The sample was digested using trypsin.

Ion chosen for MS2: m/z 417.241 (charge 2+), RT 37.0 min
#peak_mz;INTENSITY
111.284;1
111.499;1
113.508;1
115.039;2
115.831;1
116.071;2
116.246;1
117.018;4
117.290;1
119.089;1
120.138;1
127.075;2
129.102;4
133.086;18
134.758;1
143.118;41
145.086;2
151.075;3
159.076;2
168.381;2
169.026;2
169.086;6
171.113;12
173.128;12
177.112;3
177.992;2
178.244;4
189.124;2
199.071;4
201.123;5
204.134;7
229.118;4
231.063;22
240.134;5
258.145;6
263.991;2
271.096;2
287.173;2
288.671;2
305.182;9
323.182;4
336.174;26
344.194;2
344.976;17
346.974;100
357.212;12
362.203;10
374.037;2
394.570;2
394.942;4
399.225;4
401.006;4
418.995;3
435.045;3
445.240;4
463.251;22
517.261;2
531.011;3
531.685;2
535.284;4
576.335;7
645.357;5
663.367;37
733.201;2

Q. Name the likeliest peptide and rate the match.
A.
- GLSLTGTGK 0.99

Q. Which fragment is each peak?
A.
mz,ion
143.118,a2+
663.367,y7+
463.251,y5+
171.113,b2+
362.203,y4+
305.182,y3+
576.335,y6+
204.134,y2+
258.145,b3+
240.134,b3-H2O+
645.357,y7-H2O+
129.102,y1-H2O+
323.182,y7-H2O++
445.240,y5-H2O+
287.173,y3-H2O+
344.194,y4-H2O+
288.671,y6++